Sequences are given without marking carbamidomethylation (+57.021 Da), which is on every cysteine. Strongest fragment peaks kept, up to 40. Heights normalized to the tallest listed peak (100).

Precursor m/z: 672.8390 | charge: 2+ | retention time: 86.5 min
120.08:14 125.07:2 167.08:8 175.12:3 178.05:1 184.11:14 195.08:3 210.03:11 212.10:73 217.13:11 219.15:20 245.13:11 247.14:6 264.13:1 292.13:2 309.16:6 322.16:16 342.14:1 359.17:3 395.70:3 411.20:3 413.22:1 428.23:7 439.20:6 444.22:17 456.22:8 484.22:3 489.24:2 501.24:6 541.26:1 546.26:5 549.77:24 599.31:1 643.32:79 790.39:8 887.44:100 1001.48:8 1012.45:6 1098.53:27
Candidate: FVPNPFPGGAGER
How sure: high
Modifications: none | Chemical formula: C62H89N17O17 | Share of listed intensity explained: 89% | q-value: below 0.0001 | Source protein: Pyoverdine synthetase D (pvdD, Q9I182) | Species: Pseudomonas aeruginosa
Interpreted peaks: 175.12 y1, 489.24 y5, 546.26 y6, 643.32 y7, 322.16 y7++, 790.39 y8, 395.70 y8++, 887.44 y9, 444.22 y9++, 1001.48 y10, 501.24 y10++, 1098.53 y11, 549.77 y11++, 599.31 y12++, 247.14 b2, 541.26 y11-NH3++, 219.15 a2, 184.11 int. PN-CO, 212.10 int. PN, 217.13 int. PF-CO, 245.13 int. PF, 309.16 int. PNP, 359.17 int. NPF, 456.22 int. PNPF, 120.08 imm. F

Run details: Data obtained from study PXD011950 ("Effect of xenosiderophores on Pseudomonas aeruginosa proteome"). Origin (species): Pseudomonas aeruginosa PAO1. The sample: strain: PAO1; material: cell lysate; medium: iron-starvation medium. Peptides were produced with trypsin as the protease. Recorded on Q Exactive.